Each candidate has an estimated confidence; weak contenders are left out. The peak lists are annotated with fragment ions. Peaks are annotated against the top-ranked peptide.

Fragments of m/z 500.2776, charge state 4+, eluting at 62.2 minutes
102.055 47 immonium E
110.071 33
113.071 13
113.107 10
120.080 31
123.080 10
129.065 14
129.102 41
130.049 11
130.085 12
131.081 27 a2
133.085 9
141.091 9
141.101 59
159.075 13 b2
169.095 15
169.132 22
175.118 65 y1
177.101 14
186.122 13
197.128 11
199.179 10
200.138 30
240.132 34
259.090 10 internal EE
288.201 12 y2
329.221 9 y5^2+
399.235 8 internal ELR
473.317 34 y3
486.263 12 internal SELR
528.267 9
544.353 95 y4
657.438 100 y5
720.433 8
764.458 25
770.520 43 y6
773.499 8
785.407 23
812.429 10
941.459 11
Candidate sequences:
  ASELRELGNEELLAK[+57.0215]LR [0.40]
  another sequence or form [0.60]
Neutral mass: 1997.081 Da

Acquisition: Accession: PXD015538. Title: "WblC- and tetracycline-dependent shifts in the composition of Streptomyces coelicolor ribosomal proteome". The sample comes from Streptomyces coelicolor A3(2). Conditions of this sample: strain: A3(2); material: 70S ribosome fraction; genotype: wblC deletion mutant; treatment: tetracycline; dose: 0.25 µg/ml; time: 2 h. Cleavage enzyme: trypsin. Instrument: Q Exactive (fragmentation by HCD).